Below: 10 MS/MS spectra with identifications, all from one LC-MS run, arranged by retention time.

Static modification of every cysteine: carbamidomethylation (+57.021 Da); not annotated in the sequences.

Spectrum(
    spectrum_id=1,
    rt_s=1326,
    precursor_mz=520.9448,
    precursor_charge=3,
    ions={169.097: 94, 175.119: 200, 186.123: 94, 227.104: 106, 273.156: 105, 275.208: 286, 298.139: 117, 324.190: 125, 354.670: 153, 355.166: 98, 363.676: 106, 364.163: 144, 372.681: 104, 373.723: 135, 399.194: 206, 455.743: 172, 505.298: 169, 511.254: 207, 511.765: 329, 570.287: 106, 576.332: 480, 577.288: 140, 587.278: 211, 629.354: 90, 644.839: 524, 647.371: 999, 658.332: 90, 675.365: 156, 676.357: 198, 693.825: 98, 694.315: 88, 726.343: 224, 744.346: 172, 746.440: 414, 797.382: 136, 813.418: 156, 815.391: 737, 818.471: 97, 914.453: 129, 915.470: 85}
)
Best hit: KFHCELVNSLSVK
Confidence: very likely
Other contenders: none found
Formula: C69H113N19O20S | Measured neutral mass: 1559.813 Da | Order not fixed by the main ion series: K1-L6, N8-S11, V12-K13
Fragment matches: 324.190 = y6++ | 373.723 = y7++ | 399.194 = b6-H2O++ | 647.371 = y6+ | 658.332 = b11++ | 746.440 = y7+ | 797.382 = b6-H2O+ | 815.391 = b6+ | 914.453 = b7+

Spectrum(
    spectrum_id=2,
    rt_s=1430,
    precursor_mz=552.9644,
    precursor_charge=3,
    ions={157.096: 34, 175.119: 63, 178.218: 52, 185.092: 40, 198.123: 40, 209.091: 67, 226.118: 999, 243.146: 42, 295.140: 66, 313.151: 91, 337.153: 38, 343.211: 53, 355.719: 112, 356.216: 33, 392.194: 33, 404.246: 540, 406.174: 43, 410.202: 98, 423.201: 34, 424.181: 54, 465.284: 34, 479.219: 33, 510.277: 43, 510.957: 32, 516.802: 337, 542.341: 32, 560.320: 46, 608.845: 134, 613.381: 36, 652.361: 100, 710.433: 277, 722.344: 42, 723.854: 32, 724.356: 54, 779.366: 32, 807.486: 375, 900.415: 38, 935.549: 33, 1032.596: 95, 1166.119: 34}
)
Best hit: AGPQSPSPGAPPAAKPAR
Confidence: near certain
Other contenders: none found
Formula: C72H117N23O22 | Measured neutral mass: 1655.871 Da | Order not fixed by the main ion series: A1-G2, A14-K15, P16-A17
Fragment matches: 157.096 = internal SP-CO | 175.119 = y1+ | 185.092 = internal SP | 198.123 = a3+ | 226.118 = b3+ | 295.140 = internal PQS-H2O | 313.151 = internal PQS | 337.153 = b4-NH3+ | 343.211 = y3+ | 355.719 = y7++ | 404.246 = y8++ | 410.202 = internal PQSP | 423.201 = b5-H2O+ | 424.181 = b5-NH3+ | 465.284 = internal PPAAK | 510.277 = y16+++ | 516.802 = y11++ | 542.341 = y5+ | 560.320 = y12++ | 608.845 = y13++ | 613.381 = y6+ | 652.361 = y14++ | 710.433 = y7+ | 722.344 = b8+ | 779.366 = b9+ | 807.486 = y8+ | 935.549 = y10+ | 1032.596 = y11+

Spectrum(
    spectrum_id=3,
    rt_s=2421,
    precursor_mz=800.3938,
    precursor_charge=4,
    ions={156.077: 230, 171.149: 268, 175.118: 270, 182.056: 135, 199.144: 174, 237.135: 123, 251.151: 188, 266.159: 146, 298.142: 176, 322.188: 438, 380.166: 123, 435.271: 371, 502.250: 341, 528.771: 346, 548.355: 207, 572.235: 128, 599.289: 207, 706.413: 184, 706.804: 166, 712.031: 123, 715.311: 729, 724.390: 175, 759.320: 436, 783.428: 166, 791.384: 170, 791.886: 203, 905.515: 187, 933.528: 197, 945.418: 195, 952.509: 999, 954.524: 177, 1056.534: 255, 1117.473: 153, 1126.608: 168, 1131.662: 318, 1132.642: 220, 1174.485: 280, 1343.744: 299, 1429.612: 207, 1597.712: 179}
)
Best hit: LAHLLASAQKEPEAAAPAPGTGGDSVCGETHR
Confidence: very likely
Other contenders: none found
Formula: C134H216N42O47S | Measured neutral mass: 3197.546 Da | Order not fixed by the main ion series: L1-H3, A6-S7, A8-Q9, K10-A16, P17-A18, P19-T21, G23-D24, S25-V26, G28-H31
Fragment matches: 175.118 = y1+ | 251.151 = internal HL | 298.142 = internal PEA | 322.188 = b3+ | 380.166 = y6++ | 435.271 = b4+ | 548.355 = b5+ | 599.289 = y5+ | 706.413 = b7+ | 706.804 = y14-NH3++ | 715.311 = y14++ | 759.320 = y6+ | 905.515 = b9+ | 945.418 = y8+ | 1117.473 = y10+ | 1174.485 = y11+ | 1429.612 = y14+ | 1597.712 = y16+

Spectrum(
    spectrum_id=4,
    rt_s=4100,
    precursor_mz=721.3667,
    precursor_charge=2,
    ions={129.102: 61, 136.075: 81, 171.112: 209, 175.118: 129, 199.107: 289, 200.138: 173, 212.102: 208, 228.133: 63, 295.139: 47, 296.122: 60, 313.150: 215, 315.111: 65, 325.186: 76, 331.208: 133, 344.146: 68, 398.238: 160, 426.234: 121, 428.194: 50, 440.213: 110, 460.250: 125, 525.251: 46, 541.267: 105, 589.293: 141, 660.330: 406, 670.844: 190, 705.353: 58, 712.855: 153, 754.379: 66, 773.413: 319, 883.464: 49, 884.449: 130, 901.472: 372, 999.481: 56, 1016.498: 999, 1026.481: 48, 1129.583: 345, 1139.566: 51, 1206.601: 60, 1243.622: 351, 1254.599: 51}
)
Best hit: TPNIDQLAEEGVR
Confidence: near certain
Other contenders: none found
Formula: C60H100N18O23 | Measured neutral mass: 1440.719 Da | Order not fixed by the main ion series: G11-V12
Fragment matches: 171.112 = a2+ | 175.118 = y1+ | 199.107 = b2+ | 200.138 = internal NI-CO | 212.102 = internal PN | 228.133 = internal NI | 295.139 = b3-H2O+ | 296.122 = b3-NH3+ | 313.150 = b3+ | 325.186 = internal PNI | 331.208 = y3+ | 398.238 = a4+ | 426.234 = b4+ | 440.213 = internal PNID | 460.250 = y4+ | 589.293 = y5+ | 660.330 = y6+ | 670.844 = y12++ | 712.855 = p-NH3++ | 773.413 = y7+ | 883.464 = y8-H2O+ | 884.449 = y8-NH3+ | 901.472 = y8+ | 999.481 = y9-NH3+ | 1016.498 = y9+ | 1129.583 = y10+ | 1243.622 = y11+

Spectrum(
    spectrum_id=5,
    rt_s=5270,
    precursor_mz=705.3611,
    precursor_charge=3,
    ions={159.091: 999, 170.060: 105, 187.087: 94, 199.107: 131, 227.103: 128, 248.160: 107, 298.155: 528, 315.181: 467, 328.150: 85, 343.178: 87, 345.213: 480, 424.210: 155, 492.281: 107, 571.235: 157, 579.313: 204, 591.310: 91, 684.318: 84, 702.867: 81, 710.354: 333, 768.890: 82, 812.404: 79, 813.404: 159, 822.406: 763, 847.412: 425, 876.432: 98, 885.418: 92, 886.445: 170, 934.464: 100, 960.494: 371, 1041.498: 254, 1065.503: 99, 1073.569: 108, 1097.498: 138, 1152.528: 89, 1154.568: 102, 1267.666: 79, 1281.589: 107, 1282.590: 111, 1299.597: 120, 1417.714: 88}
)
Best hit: GVWKPETNEILHMSFPTK
Confidence: near certain
Other contenders: none found
Formula: C97H148N24O27S | Measured neutral mass: 2113.061 Da | Order not fixed by the main ion series: G1-W3, P5-E6, T7-E9, T17-K18
Fragment matches: 159.091 = immonium W | 199.107 = internal PT | 227.103 = internal PE | 248.160 = y2+ | 315.181 = a3+ | 328.150 = internal PET | 343.178 = b3+ | 345.213 = y3+ | 424.210 = y7++ | 492.281 = y4+ | 571.235 = internal PETNE | 579.313 = y5+ | 591.310 = y15+++ | 684.318 = internal PETNEI | 702.867 = b12++ | 710.354 = y6+ | 813.404 = y14-H2O++ | 822.406 = y14++ | 847.412 = y7+ | 876.432 = b15-H2O++ | 960.494 = y8+ | 1041.498 = b9+ | 1267.666 = b11+ | 1417.714 = y12+

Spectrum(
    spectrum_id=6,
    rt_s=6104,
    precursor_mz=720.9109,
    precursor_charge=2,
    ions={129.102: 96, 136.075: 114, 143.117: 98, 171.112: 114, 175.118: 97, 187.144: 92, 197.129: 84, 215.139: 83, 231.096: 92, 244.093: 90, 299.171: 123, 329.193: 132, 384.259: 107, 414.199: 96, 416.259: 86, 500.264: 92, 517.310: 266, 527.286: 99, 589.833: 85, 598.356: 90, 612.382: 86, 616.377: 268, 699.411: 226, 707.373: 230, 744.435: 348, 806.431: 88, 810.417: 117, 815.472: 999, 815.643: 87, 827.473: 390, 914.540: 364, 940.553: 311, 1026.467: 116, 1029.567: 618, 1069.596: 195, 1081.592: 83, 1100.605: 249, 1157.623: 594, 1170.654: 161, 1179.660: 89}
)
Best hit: LGLGADVAQVTGALR
Confidence: near certain
Other contenders: none found
Formula: C62H109N19O20 | Measured neutral mass: 1439.807 Da | Order not fixed by the main ion series: L1-G2, G12-L14
Fragment matches: 143.117 = a2+ | 171.112 = b2+ | 175.118 = y1+ | 244.093 = internal GAD | 299.171 = internal VAQ | 414.199 = internal DVAQ | 416.259 = y4+ | 517.310 = y5+ | 527.286 = b6+ | 616.377 = y6+ | 744.435 = y7+ | 815.472 = y8+ | 914.540 = y9+ | 1029.567 = y10+ | 1100.605 = y11+ | 1157.623 = y12+

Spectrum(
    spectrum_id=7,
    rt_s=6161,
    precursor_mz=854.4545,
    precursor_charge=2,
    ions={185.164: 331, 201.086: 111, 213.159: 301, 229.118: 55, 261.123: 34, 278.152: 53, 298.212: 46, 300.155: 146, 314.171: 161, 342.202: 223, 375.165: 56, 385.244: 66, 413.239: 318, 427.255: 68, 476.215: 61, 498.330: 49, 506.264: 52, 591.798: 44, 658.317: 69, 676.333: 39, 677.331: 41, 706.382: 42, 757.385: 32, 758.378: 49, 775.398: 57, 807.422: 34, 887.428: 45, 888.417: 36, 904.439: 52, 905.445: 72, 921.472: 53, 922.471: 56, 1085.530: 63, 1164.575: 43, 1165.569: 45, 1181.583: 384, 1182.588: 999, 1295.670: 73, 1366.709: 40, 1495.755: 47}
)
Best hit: LVEALPYNTSLVEMK via the M+1 peak
Confidence: very likely
Other contenders: none found
Formula: C77H127N17O24S | Measured neutral mass: 1706.894 Da (M+1 peak) | Order not fixed by the main ion series: L1-V2, P6-Y7, S10-L11, V12-E13, M14-K15
Fragment matches: 185.164 = a2+ | 201.086 = internal EA | 213.159 = b2+ | 229.118 = internal VE | 261.123 = y2-NH3+ | 278.152 = y2+ | 300.155 = internal VEA | 314.171 = internal EAL | 342.202 = b3+ | 375.165 = internal PYN | 385.244 = a4+ | 413.239 = b4+ | 476.215 = internal PYNT | 506.264 = y4+ | 676.333 = internal PYNTSL | 677.331 = internal PYNTSL isotope | 706.382 = y6+ | 807.422 = y7+ | 904.439 = y8-NH3+ | 905.445 = y8-NH3+ isotope | 921.472 = y8+ | 922.471 = y8+ isotope | 1181.583 = y10+ | 1182.588 = y10+ isotope

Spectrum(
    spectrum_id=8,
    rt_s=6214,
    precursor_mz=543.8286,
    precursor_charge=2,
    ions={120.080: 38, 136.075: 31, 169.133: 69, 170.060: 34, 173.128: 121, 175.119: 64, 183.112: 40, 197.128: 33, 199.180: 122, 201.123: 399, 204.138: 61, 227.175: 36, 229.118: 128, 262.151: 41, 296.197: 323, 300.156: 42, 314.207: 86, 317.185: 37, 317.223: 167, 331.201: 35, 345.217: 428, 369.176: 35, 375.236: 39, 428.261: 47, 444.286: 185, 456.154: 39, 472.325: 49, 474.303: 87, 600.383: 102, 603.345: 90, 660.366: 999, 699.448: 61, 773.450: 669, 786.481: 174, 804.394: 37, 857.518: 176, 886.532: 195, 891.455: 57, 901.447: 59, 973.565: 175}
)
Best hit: LSIIGEVLSR
Confidence: near certain
Other contenders: none found
Formula: C48H87N13O15 | Measured neutral mass: 1085.643 Da | Order not fixed by the main ion series: none
Fragment matches: 173.128 = a2+ | 175.119 = y1+ | 183.112 = b2-H2O+ | 199.180 = internal II-CO | 201.123 = b2+ | 227.175 = internal II | 262.151 = y2+ | 296.197 = b3-H2O+ | 314.207 = b3+ | 375.236 = y3+ | 474.303 = y4+ | 603.345 = y5+ | 660.366 = y6+ | 773.450 = y7+ | 886.532 = y8+ | 973.565 = y9+
Looks chimeric with: DLASVQALLR, charge 2, m/z 543.32; its peaks: 229.118 = b2+ | 300.156 = b3+ | 472.325 = y4+ | 600.383 = y5+ | 699.448 = y6+ | 786.481 = y7+ | 857.518 = y8+

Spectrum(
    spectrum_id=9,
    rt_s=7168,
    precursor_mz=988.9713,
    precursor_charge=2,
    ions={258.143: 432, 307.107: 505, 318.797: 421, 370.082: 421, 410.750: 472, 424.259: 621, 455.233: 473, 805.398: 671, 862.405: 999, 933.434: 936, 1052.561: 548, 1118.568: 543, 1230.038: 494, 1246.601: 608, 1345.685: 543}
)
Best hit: NGESIMVELAAGPFGNNEK
Confidence: very likely
Other contenders: none found
Formula: C84H133N23O30S | Measured neutral mass: 1975.928 Da | Order not fixed by the main ion series: N1-M6, E8-A10, P13-K19
Fragment matches: 258.143 = y2-H2O+ | 805.398 = y7+ | 862.405 = y8+ | 933.434 = y9+ | 1246.601 = y12+ | 1345.685 = y13+

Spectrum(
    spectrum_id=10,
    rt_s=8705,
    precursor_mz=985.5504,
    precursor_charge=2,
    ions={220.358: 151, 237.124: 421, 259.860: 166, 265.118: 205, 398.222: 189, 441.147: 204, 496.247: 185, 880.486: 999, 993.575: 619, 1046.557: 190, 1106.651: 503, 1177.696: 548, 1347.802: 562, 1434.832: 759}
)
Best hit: TYTGLSGLALLGTIISAYR
Confidence: very likely
Other contenders: none found
Formula: C90H148N22O27 | Measured neutral mass: 1969.086 Da | Order not fixed by the main ion series: T1-Y2, T3-L5, G7-L8, G12-I15, S16-R19
Fragment matches: 237.124 = a2+ | 265.118 = b2+ | 496.247 = y4+ | 880.486 = y8+ | 993.575 = y9+ | 1106.651 = y10+ | 1177.696 = y11+ | 1347.802 = y13+ | 1434.832 = y14+

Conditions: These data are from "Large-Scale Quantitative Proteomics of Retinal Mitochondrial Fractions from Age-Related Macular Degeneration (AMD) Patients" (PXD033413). Organism(s): Homo sapiens. Sample conditions: material: retinal pigment epithelium, organelle-enriched fraction; clinical group: early AMD (Minnesota Grading System stage 2). Digest: trypsin. The mass spectrometer used for acquisition was Orbitrap Fusion Lumos.